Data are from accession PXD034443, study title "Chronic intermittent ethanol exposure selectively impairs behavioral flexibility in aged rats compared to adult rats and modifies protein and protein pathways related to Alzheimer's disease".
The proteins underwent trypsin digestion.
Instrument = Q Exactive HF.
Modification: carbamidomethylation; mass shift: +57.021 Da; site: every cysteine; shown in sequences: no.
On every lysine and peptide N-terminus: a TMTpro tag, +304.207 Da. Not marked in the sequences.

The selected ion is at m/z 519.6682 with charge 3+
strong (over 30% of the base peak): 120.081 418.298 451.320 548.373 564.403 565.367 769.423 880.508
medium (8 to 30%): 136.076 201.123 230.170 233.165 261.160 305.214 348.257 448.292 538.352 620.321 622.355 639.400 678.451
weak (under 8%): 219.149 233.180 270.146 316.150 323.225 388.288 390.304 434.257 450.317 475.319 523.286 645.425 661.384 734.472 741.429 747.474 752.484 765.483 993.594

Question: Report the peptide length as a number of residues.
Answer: A total of 8 residues.

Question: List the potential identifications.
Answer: LFISDIIK 0.99

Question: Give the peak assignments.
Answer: 120.081 Imm-F | 201.123 internal IS | 233.165 internal FI-28 | 261.160 internal FI | 305.214 intact tag | 316.150 internal ISD | 390.304 a1 | 418.298 b1 | 451.320 y1 | 564.403 y2 | 565.367 b2 | 678.451 b3 | 747.474 b4-18 | 765.483 b4 | 880.508 b5 | 993.594 b6